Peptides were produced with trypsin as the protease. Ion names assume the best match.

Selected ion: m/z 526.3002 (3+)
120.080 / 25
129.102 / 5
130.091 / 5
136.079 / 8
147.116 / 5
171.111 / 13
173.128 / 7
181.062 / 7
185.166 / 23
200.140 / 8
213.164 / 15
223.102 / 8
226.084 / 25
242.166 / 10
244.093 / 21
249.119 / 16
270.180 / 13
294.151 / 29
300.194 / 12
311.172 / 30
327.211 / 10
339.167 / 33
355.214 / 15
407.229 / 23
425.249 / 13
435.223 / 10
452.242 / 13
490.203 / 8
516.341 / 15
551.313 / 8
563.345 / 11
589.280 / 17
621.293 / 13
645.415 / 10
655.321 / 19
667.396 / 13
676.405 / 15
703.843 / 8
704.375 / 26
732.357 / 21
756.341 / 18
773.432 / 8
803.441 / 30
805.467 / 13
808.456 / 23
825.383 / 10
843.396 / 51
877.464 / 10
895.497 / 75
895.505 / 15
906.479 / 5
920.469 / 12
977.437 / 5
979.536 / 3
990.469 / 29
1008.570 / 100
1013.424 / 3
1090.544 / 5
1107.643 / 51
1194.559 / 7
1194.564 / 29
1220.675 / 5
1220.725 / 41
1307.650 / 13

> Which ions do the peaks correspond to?
* 808.456 = y6
* 895.497 = y7 +S
* 1008.570 = y8 +L
* 1107.643 = y9 +V
* 1220.725 = y10 +L
* 244.093 = b2 +EN
* 129.102 = y1-18
* 226.084 = b2-18
* 339.167 = b3-18
* 551.313 = b5-18
* 300.194 = internal-VLS
* 136.079 = immonium Y

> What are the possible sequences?
ENILVLSYEQLKK
Probability correct: 99%

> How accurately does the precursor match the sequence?
From the calculated m/z, 526.3030, an error of -5.3 ppm follows.

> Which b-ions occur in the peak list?
b2.

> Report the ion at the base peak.
m/z 1008.570: y8, the last 8 residues (LSYEQLKK), charge 1+.

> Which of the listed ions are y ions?
y6, y7, y8, y9 and y10.